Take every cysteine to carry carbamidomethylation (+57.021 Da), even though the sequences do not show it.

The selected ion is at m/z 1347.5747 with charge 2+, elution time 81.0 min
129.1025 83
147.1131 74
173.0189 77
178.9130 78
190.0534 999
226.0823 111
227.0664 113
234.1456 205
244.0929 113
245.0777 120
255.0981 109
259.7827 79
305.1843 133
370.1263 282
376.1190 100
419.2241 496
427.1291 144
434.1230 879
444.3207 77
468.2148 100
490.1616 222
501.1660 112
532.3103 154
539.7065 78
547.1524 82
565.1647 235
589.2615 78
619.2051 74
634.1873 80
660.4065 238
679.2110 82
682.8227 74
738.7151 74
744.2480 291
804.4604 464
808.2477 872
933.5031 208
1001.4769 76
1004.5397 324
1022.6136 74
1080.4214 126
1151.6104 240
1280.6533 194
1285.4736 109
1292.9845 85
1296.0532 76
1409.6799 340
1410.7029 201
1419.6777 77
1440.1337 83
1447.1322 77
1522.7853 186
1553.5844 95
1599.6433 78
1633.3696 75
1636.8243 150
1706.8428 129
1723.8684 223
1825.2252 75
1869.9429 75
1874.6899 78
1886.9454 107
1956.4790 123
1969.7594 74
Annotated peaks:
m/z 190.0534: b1
m/z 434.1230: b3
m/z 808.2477: b6
m/z 419.2241: y4
m/z 804.4604: y8
m/z 1004.5397: y10
m/z 744.2480: b6-CH4SO
m/z 370.1263: b3-CH4SO
m/z 1151.6104: y11
m/z 660.4065: y6
m/z 565.1647: b4
m/z 1723.8684: y16
m/z 490.1616: int EDMN
m/z 933.5031: y9
m/z 234.1456: y2
m/z 1280.6533: y12
m/z 1522.7853: y14
m/z 532.3103: y5
m/z 1636.8243: y15
m/z 305.1843: y3
m/z 1706.8428: y16-NH3
m/z 245.0777: int ED
m/z 227.0664: int ED-H2O
m/z 244.0929: int NE
m/z 501.1660: b4-CH4SO
m/z 226.0823: int NE-H2O
m/z 1285.4736: b10
m/z 255.0981: b2-CH4SO
m/z 376.1190: int EDM
m/z 129.1025: y1-H2O
m/z 547.1524: b4-H2O
m/z 679.2110: b5
m/z 147.1131: y1
Call: [+42.0106]-M[+15.9949]EDMNEYSNIEEFAEGSKINASK
Match confidence: secure
Modified residues: acetylation on the N-terminus and oxidation on M1; Elemental formula: C112H172N28O45S2; Monoisotopic mass: 2693.1473 Da; Bond coverage: 20 of 22; Species: Homo sapiens; Neutral mass: 2693.135 Da; Order not fixed by the main ion series: E2-D3, G16-S17

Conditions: Material from Homo sapiens was analysed. Sample details: clinical group: histologically normal; time: fetal; material: heart; extract: basic reversed-phase peptide fractionation; method: basic reversed-phase fractionation, LTQ Orbitrap Elite; fraction: 23. Fragmented using HCD.